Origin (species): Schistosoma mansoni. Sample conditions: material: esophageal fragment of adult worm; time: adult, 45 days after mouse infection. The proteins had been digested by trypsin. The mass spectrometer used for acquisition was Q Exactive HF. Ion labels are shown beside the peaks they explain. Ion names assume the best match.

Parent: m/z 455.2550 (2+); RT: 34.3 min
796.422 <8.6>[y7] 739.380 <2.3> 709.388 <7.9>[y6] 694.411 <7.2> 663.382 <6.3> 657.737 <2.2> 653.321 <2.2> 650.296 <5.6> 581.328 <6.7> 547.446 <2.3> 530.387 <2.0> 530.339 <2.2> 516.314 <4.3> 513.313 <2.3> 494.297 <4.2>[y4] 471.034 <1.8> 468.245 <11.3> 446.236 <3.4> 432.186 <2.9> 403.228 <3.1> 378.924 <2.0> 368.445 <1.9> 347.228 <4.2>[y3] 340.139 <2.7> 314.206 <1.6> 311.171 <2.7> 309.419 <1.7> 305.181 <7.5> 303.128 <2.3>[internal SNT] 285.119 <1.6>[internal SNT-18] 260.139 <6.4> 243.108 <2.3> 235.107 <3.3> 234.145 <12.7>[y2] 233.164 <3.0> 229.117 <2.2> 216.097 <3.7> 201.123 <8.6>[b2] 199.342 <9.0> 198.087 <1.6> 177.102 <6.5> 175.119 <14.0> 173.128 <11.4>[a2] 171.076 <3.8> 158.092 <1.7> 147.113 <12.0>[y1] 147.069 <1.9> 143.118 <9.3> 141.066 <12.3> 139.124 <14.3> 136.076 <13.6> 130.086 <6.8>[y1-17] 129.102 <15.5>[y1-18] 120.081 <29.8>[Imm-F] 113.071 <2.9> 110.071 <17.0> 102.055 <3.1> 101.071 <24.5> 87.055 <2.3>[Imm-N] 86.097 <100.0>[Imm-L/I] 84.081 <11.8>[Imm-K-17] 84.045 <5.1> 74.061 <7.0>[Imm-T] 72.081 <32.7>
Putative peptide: LSNTFISK (99%)
Modified residues: none
Precursor mass error: -1.4 ppm
Bond coverage: 6 of 7
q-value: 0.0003
Protein: Pinin (A0A3Q0KUH4)
Position in protein: 328-335
Organism: Schistosoma mansoni